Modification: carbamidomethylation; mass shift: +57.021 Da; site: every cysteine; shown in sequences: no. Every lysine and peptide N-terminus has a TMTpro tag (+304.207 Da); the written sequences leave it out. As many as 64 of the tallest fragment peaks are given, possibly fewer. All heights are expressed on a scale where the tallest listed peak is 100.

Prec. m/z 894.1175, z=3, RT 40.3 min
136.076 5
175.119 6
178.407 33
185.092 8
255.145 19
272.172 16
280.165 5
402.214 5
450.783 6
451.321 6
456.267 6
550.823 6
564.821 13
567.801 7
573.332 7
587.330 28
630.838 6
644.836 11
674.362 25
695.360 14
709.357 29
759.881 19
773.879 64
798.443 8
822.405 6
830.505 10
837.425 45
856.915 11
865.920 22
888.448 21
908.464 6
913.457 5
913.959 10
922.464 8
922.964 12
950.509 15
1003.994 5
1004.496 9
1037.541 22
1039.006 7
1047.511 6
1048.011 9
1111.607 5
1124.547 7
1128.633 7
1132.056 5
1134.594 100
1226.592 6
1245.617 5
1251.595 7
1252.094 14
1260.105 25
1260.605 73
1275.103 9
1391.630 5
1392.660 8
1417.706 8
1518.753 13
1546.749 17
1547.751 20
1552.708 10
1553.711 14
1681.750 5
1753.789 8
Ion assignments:
y1: 175.119
y2: 272.172
y5: 587.330
y6: 674.362
y7: 837.425
y8: 950.509
y9: 1037.541
y10: 1134.594
y10++: 567.801
y13: 1552.708
y14: 1681.750
b7: 1128.633
b7++: 564.821
b8++: 644.836
b9: 1417.706
b9++: 709.357
b10: 1546.749
b10++: 773.879
b11++: 822.405
b12++: 865.920
b13++: 922.464
b14++: 1003.994
b15++: 1047.511
y2-NH3: 255.145
y3-NH3: 402.214
y11-H2O: 1245.617
b2-NH3: 573.332
b4-NH3: 798.443
b5-NH3++: 456.267
b7-NH3: 1111.607
b12-H2O++: 856.915
b13-H2O++: 913.457
b15-NH3++: 1039.006
a10: 1518.753
precursor-NH3+++: 888.448
PS internal: 185.092
Imm-Y: 136.076
b13-H2O++ iso1: 913.959
b13++ iso1: 922.964
b14++ iso1: 1004.496
b15++ iso1: 1048.011
b10 iso1: 1547.751
y13 iso1: 1553.711
Peptide matches:
* ERPQLAECEEPSIYSPAFPR | 0.99
Modifications: only the fixed ones | Theoretical neutral mass: 2679.3287 Da | Precursor mass error: +0.7 ppm | Explained intensity: 71% | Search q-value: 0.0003 | Species: Homo sapiens | Neutral mass: 2679.331 Da | Stretches of unproven order: E1-A6, P16-F18

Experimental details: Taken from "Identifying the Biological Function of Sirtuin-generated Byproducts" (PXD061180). The sample derives from Homo sapiens. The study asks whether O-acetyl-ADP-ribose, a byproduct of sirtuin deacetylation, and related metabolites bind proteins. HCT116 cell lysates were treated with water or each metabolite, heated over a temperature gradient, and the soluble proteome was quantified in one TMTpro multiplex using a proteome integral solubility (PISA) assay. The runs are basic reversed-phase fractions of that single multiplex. Sample details: strain: HCT116; material: cell lysate; extract: soluble fraction after 48-58 °C heat gradient; multiplexed treatments: water control, O-acetyl-ADP-ribose, ADP-ribose, nicotinamide, NAD, AMP (1 mM each). Enzymatic digestion was performed using trypsin. Fragmentation: HCD; instrument: Orbitrap Fusion Lumos.